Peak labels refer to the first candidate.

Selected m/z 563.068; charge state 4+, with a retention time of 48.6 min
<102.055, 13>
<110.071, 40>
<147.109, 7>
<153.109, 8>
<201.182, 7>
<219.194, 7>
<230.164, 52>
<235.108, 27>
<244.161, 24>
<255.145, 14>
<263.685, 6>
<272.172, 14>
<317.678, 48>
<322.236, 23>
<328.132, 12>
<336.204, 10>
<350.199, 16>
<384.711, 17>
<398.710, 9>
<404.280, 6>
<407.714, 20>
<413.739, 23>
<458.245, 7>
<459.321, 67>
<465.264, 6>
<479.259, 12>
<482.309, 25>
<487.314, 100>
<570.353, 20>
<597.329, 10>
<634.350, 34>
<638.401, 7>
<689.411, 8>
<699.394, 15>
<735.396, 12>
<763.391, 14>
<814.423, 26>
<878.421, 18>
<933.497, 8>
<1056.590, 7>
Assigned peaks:
102.055  E immonium
110.071  H immonium
255.145  y(2)-NH3
272.172  y(2)
336.204  int. VHV
404.280  b(1)
413.739  b(5)++
465.264  b(10)+++
479.259  b(6)++
482.309  y(4)
597.329  b(8)++
638.401  y(6)
689.411  b(4)
1056.590  b(7)
Suggested sequence: [iTRAQ8plex]-VEGVHMVHVTFAGVPIPR, high
Elemental formula: C96[13C]7H165N28[15N]O25S; Observed mass: 2248.243 Da; Residues whose order the peaks leave open: E2-V4, V9-T10, F11-A12, G13-V14, P15-I16, P17-R18

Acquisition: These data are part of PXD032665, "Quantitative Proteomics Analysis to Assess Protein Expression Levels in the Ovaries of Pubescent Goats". Species of origin: Capra hircus. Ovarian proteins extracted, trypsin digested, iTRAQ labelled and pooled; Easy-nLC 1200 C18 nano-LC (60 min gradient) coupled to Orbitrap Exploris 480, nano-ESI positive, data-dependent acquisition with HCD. Experimental condition: strain: Anhui white goat; material: ovary; itraq mix: prepubertal and pubertal ovaries. Proteins were proteolysed with trypsin.